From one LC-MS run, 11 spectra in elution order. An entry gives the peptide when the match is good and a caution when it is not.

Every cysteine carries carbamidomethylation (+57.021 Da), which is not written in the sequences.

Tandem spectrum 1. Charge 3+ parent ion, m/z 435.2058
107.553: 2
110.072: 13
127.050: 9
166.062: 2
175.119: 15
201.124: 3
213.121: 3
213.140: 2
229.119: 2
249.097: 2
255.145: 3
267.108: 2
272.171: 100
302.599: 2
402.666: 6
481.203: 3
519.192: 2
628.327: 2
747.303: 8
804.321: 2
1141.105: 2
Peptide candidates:
- GDIHEHDLDPR (90%)
Peaks accounted for: 110.07 imm(H); 175.12 y1; 201.12 int(DI-CO); 229.12 int(DI); 249.10 int(HE-H2O); 255.15 y2-NH3; 267.11 int(HE); 272.17 y2; 402.67 b7++; 481.20 int(HDLD); 519.19 int(HEHD); 804.32 b7

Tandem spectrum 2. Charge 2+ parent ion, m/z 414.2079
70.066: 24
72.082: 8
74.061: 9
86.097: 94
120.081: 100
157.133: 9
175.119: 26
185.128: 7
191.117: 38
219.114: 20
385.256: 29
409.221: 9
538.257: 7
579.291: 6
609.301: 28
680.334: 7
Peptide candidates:
- FAAEYAR (99%)
Peaks accounted for: 120.08 imm(F); 175.12 y1; 191.12 a2; 219.11 b2; 409.22 y3; 609.30 y5; 680.33 y6

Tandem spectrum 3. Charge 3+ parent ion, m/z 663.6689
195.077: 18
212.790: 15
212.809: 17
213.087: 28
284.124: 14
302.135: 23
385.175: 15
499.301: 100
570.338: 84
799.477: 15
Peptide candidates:
- [Acetyl]-STATLSKDDNDTKAPLGGR (60%)
Peaks accounted for: 213.09 b2-H2O; 284.12 b3-H2O; 302.14 b3; 385.18 b4-H2O; 499.30 y5; 570.34 y6; 799.48 y8

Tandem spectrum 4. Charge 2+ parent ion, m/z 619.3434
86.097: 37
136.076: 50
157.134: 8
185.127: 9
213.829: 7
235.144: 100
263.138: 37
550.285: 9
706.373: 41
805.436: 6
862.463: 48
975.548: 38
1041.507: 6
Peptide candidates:
- YVIGVGVSGSTAK (90%)
Peaks accounted for: 86.10 imm(L/I); 136.08 imm(Y); 235.14 a2; 263.14 b2; 550.29 y6; 706.37 y8; 805.44 y9; 862.46 y10; 975.55 y11

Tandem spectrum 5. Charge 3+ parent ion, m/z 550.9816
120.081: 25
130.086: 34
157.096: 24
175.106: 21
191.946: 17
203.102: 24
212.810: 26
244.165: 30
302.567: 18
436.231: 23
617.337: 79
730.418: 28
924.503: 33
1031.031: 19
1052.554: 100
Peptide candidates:
- TTLGIIGAGHIGSQVAR (90%)
Peaks accounted for: 175.11 a2; 203.10 b2; 617.34 y6; 730.42 y7; 924.50 y9; 1052.55 y11

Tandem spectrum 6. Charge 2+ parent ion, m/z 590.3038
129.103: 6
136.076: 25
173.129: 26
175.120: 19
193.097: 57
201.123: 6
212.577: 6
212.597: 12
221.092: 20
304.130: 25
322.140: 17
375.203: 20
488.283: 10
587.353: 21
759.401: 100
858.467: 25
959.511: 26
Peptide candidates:
- GYTVGDVLAER (99%)
Peaks accounted for: 136.08 imm(Y); 173.13 int(TV-CO); 175.12 y1; 193.10 a2; 201.12 int(TV); 221.09 b2; 304.13 b3-H2O; 322.14 b3; 375.20 y3; 488.28 y4; 587.35 y5; 759.40 y7; 858.47 y8; 959.51 y9

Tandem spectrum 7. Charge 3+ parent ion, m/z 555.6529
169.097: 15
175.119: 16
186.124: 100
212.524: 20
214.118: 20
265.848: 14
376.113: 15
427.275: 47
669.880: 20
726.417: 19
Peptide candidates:
- NVIAADLDPNRVIVR (90%)
Peaks accounted for: 175.12 y1; 186.12 a2; 214.12 b2; 427.28 y7++; 669.88 y12++; 726.42 y13++

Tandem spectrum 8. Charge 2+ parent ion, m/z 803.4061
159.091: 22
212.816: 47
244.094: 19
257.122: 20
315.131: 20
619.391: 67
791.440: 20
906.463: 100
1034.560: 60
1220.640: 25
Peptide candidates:
- AANEWKDGDALFLR (90%)
Peaks accounted for: 159.09 imm(W); 244.09 int(NE); 257.12 b3; 315.13 int(ANE); 619.39 y5; 791.44 y7; 906.46 y8; 1034.56 y9; 1220.64 y10

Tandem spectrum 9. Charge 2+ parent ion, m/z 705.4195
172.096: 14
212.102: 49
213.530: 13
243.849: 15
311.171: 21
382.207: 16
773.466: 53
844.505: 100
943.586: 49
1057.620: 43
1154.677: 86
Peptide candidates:
- AALPNVAIQMLLR (90%)
Peaks accounted for: 212.10 int(PN); 311.17 int(PNV); 382.21 int(PNVA); 773.47 y6; 844.51 y7; 943.59 y8; 1057.62 y9; 1154.68 y10

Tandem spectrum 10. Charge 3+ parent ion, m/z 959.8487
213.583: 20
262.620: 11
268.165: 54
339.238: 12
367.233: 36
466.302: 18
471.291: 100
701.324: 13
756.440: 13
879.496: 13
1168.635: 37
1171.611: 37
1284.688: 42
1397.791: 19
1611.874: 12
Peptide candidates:
- LGAPGLVVVESDEDVLLYETGHIPGAVK (60%)
Peaks accounted for: 268.17 int(PGL); 367.23 int(PGLV); 466.30 int(PGLVV); 471.29 y5; 879.50 y9; 1171.61 y11; 1284.69 y12; 1397.79 y13; 1611.87 y15

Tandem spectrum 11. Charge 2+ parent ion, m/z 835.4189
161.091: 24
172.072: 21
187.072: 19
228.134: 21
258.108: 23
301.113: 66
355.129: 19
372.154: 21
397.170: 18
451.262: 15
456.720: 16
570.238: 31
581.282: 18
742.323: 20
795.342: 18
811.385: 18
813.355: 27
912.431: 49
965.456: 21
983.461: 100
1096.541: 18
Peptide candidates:
- TPEDLDAAVALLNGEAA (90%)
Peaks accounted for: 161.09 y2; 172.07 int(NG); 187.07 int(DA); 228.13 int(LN); 258.11 int(DAA); 301.11 int(NGE); 570.24 int(PEDLD); 742.32 b7; 795.34 b8-H2O; 813.36 b8; 912.43 b9; 965.46 b10-H2O; 983.46 b10; 1096.54 b11

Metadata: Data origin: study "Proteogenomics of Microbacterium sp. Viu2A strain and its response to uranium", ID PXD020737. Sampled organism(s): Microbacterium sp. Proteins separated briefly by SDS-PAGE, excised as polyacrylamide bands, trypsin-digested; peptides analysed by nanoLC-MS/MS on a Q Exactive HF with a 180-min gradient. Proteins were subjected to digestion with trypsin. These spectra were measured on Q Exactive HF.